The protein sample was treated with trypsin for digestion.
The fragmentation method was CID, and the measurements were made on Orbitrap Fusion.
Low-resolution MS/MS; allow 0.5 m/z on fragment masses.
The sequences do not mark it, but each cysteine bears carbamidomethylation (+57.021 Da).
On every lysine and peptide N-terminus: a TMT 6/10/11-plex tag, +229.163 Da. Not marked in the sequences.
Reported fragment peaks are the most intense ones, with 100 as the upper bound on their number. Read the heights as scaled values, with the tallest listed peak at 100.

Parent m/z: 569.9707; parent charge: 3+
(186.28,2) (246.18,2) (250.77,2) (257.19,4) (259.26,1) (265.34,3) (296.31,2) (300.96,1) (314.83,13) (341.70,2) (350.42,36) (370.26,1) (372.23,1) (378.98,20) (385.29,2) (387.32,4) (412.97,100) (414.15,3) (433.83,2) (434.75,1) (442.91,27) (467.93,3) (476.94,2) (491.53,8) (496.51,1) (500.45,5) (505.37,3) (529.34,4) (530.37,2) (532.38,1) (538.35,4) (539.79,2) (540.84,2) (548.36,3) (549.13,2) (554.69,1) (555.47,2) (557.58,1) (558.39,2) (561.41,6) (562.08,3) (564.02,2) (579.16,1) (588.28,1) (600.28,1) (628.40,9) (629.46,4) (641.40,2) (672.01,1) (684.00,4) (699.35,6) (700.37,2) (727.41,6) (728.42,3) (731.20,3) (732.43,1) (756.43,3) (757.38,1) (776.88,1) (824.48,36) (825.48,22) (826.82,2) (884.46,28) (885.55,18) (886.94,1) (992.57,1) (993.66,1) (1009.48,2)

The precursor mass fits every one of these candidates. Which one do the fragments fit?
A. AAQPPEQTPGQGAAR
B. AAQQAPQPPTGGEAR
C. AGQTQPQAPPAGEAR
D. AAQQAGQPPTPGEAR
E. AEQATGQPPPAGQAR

D (AAQQAGQPPTPGEAR). Number of matched b and y ions: 8 for A, 9 for B, 5 for C, 17 for D and 5 for E.

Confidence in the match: confident
Ion assignments: 246.18 y2, 265.34 y5++, 314.83 b4++, 350.42 b5++, 378.98 b6++, 412.97 y8++, 442.91 b7++, 467.93 y9-H2O++, 491.53 b8++, 500.45 b3, 505.37 y10++, 529.34 y5, 530.37 y5 isotope, 540.84 y11++, 628.40 b4, 629.46 b4 isotope, 699.35 b5, 700.37 b5 isotope, 727.41 y7, 756.43 b6, 757.38 b6 isotope, 824.48 y8, 825.48 y8 isotope, 884.46 b7, 885.55 b7 isotope